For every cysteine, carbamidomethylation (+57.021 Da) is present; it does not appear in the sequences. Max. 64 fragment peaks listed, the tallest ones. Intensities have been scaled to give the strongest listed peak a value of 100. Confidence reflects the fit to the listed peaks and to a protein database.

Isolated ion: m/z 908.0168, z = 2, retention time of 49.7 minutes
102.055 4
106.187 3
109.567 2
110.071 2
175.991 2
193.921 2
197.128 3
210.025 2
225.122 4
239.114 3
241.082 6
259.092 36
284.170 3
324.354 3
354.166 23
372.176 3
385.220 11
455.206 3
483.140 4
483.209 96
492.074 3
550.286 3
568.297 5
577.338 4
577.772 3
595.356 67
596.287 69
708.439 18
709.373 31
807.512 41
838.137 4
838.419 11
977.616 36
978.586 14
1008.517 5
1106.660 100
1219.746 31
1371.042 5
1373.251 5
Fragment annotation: y10 at 1106.660, b4 at 483.209, b5 at 596.287, y5 at 595.356, y7 at 807.512, internal EE at 259.092, y9 at 977.616, y11 at 1219.746, b6 at 709.373, b3 at 354.166, y6 at 708.439, y3 at 385.220, b7 at 838.419, internal EE-H2O at 241.082, a5 at 568.297, b9 at 1008.517, b2 at 225.122, y5-H2O at 577.338, immonium E at 102.055, y2 at 284.170, a2 at 197.128, internal IEE at 372.176, internal TH at 239.114, immonium H at 110.071
Peptide: [-17.0265]-QIEELIEAVVLPITHK
Conf.: 0.99
PTMs: cyclisation to pyroglutamate on the N-terminus
Formula: C84H139N19O25
Monoisotopic mass: 1814.0190 Da
Error: +0.1 ppm
Explained intensity: 91%
Cleavages seen: 11 of 15
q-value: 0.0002
Protein match: 26S protease regulatory subunit 6a, putative (ACA1_341090, L8GQP5)
Position in protein: 191-206
Observed mass: 1814.019 Da

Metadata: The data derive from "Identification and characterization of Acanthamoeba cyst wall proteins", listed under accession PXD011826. Sample: Acanthamoeba castellanii str. Neff. Cysts bead-beaten, cyst walls purified on Percoll gradient and membrane filtration, reduced, alkylated, trypsin or chymotrypsin digestion; C18 nanoUPLC, 2-40% ACN gradient 40 or 90 min, Q Exactive or Q Exactive HF, data-dependent. Conditions of this sample: strain: Neff; material: purified mature cyst walls. Protein cleavage by trypsin.